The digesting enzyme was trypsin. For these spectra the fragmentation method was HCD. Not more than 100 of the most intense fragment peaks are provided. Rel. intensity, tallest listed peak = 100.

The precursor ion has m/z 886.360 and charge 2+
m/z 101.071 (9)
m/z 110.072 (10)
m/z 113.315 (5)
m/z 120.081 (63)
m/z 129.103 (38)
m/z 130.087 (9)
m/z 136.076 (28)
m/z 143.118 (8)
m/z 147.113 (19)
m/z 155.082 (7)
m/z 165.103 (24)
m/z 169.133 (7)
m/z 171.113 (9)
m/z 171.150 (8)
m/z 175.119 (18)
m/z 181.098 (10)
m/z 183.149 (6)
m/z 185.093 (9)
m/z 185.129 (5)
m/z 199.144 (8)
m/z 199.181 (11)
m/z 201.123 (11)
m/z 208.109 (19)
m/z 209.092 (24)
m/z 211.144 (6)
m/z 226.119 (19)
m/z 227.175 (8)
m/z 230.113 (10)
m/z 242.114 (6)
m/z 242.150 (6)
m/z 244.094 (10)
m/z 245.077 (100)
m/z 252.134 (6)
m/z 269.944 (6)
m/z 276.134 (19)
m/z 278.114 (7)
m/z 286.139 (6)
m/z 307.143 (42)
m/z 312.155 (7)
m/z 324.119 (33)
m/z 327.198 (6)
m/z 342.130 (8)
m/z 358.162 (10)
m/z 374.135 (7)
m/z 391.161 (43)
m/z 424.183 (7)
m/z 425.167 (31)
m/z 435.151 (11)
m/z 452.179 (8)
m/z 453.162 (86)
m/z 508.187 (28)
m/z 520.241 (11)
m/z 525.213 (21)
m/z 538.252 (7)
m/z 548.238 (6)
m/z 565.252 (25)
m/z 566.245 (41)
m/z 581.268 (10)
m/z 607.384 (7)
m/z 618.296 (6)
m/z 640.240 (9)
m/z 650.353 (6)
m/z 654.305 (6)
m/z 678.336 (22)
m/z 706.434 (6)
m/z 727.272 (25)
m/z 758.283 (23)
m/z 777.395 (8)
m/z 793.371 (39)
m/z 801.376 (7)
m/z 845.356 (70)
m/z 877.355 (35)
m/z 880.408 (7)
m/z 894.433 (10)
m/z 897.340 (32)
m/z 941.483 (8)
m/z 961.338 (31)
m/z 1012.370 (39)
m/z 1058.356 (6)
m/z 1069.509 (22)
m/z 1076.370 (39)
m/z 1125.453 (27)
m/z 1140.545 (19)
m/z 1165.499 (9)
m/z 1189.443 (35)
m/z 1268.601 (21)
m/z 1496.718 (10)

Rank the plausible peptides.
QPDELLDSM[+15.9949]SDW[+31.9898]C[+57.0215]K
Confidence: highly likely, 90%

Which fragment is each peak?
mz,ion
453.162,b(4)-NH3
307.143,y(2)
566.245,b(5)-NH3
1076.370,y(8)
793.371,b(7)-H2O
1012.370,y(8)-CH4SO
129.103,y(1)-H2O
877.355,p-H2O²⁺
1189.443,y(9)
324.119,b(3)-NH3
897.340,y(7)-CH4SO
961.338,y(7)
508.187,y(3)-NH3
1125.453,y(9)-CH4SO
727.272,y(5)
209.092,b(2)-NH3
525.213,y(3)
147.113,y(1)
226.119,b(2)
208.109,b(2)-H2O
358.162,internal DEL
640.240,y(4)
101.071,a(1)
130.087,y(1)-NH3
342.130,internal PDE
452.179,b(4)-H2O
880.408,b(8)-H2O
1058.356,y(8)-H2O